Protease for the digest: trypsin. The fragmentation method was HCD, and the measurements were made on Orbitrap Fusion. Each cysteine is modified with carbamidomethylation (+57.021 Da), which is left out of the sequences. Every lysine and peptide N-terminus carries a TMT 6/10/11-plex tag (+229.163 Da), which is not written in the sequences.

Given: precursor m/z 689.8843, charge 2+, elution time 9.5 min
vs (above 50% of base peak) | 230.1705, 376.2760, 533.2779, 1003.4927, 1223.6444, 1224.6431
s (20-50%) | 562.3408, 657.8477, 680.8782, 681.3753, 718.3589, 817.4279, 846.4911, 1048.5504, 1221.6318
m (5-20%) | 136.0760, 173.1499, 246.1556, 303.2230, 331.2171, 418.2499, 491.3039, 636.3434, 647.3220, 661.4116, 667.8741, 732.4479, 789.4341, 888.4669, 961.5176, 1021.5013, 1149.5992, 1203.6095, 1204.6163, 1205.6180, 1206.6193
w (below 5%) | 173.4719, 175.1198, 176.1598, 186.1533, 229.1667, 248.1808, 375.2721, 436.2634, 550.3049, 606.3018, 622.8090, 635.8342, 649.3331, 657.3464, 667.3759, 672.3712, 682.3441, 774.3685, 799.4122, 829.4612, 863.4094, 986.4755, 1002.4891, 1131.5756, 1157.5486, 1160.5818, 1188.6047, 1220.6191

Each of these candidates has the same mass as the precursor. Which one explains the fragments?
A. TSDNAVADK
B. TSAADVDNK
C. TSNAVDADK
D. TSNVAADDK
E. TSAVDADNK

Option A. Match counts for b and y ions: 16 for A, 6 for B, 10 for C, 8 for D and 6 for E.

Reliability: firm, 99%
Peak annotations:
- cleaved tag, 230.1705
- a1+, 303.2230
- b1+, 331.2171
- y1+, 376.2760
- b2+, 418.2499
- y2+, 491.3039
- b3+, 533.2779
- y3+, 562.3408
- b4+, 647.3220
- y4+, 661.4116
- prec-H2O++, 680.8782
- prec-NH3++, 681.3753
- b5+, 718.3589
- y5+, 732.4479
- a6+, 789.4341
- b6-H2O+, 799.4122
- b6+, 817.4279
- y6-NH3+, 829.4612
- y6+, 846.4911
- b7+, 888.4669
- y7+, 961.5176
- b8+, 1003.4927
- y8+, 1048.5504